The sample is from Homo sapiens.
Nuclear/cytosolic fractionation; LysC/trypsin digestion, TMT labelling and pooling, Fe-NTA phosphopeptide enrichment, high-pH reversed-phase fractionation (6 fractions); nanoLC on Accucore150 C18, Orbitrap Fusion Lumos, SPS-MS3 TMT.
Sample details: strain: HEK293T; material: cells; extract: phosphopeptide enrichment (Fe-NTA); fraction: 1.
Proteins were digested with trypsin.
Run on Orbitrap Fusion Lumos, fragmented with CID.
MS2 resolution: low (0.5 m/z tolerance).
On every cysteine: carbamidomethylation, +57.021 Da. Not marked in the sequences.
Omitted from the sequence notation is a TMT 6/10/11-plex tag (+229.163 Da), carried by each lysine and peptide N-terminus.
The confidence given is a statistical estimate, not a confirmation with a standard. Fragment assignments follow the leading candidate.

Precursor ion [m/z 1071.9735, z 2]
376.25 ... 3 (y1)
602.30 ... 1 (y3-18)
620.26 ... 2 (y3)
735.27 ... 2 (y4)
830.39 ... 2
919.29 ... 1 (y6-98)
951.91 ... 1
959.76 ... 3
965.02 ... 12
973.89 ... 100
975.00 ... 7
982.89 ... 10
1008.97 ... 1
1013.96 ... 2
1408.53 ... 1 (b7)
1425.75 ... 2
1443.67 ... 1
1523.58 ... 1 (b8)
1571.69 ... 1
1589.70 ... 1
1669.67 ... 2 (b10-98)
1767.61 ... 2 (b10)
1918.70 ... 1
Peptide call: NKEES[+79.9663]S[+79.9663]DDEDK
Confidence: 90%
Molecular formula: C73[13C]12H140N17[15N]3O39P2; Intensity explained: 10%; Bonds covered: 3 of 10; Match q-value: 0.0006; Source protein: Protein DEK (DEK, P35659); Protein's organism: Homo sapiens; Residues whose order the peaks leave open: N1-D7, E9-D10